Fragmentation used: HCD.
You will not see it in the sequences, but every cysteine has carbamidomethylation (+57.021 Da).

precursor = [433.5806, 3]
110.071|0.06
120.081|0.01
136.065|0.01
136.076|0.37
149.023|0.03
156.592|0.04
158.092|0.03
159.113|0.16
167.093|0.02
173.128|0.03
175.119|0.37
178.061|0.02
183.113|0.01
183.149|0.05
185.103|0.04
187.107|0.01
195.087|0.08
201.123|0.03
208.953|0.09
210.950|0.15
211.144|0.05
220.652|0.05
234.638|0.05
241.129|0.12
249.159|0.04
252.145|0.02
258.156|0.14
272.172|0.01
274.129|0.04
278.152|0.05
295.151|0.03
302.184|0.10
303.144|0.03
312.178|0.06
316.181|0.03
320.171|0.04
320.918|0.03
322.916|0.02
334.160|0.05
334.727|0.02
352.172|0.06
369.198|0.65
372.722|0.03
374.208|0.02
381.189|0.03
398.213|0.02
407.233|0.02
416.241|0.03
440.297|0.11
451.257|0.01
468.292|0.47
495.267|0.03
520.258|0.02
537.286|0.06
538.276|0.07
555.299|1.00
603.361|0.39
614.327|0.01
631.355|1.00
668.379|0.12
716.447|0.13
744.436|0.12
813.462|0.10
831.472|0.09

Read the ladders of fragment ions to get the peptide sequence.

Given a precursor m/z of 433.5806 and a charge of 3+, the neutral mass equals 1297.720 Da.

From the C-terminus, the y series, with water plus one proton (19.018) as its origin:
y1 175.119: +156.101 = R
y2 312.178: +137.059 = H
y3 369.198: +57.020 = G
y5 555.299: +186.101 = a gap consistent with S + V
y6 668.379: +113.080 = L/I
End of the y ladder to MH+: 630.35 = an unresolved gap

b series (read from the N-terminus; start 1.007, a proton):
b2 258.156: +257.149 = a gap consistent with E + K, or R + T
b4 468.292: +210.136 = a gap consistent with L/I + P
b5 631.355: +163.063 = Y
b6 744.436: +113.081 = L/I
b7 831.472: +87.036 = S

From b 831.472, y 369.198 and the neutral mass: 99.06 = V

These steps get as far as (257.149 Da)(210.136 Da)YLSVGHR, leaving the gaps open. L = Leu or Ile.

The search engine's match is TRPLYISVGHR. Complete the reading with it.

TR weighs 257.149, for the gap of 257.149.
PL weighs 210.137, for the gap of 210.136.
Peptide mass: 1297.726 Da (calculated).

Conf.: firm
Peaks accounted for: 175.119 (y1 +R), 312.178 (y2 +H), 156.592 (y2++), 369.198 (y3 +G), 185.103 (y3++), 234.638 (y4++ +V), 555.299 (y5 +S), 278.152 (y5++), 668.379 (y6 +I), 258.156 (b2 +TR), 468.292 (b4 +PL), 631.355 (b5 +Y), 316.181 (b5++), 744.436 (b6 +I), 372.722 (b6++), 831.472 (b7 +S), 416.241 (b7++), 158.092 (y1-NH3), 295.151 (y2-NH3), 352.172 (y3-NH3), 537.286 (y5-H2O), 538.276 (y5-NH3), 241.129 (b2-NH3), 614.327 (b5-NH3), 813.462 (b7-H2O), 407.233 (b7-H2O++), 440.297 (a4), 603.361 (a5), 716.447 (a6), 159.113 (internal-SV-CO), 167.093 (internal-GH-CO), 173.128 (internal-IS-CO), 183.113 (internal-IS-H2O), 183.149 (internal-PL-CO), 187.107 (internal-SV), 195.087 (internal-GH), 201.123 (internal-IS), 211.144 (internal-PL), 374.208 (internal-PLY), 381.189 (internal-SVGH), 110.071 (imm H), 136.076 (imm Y)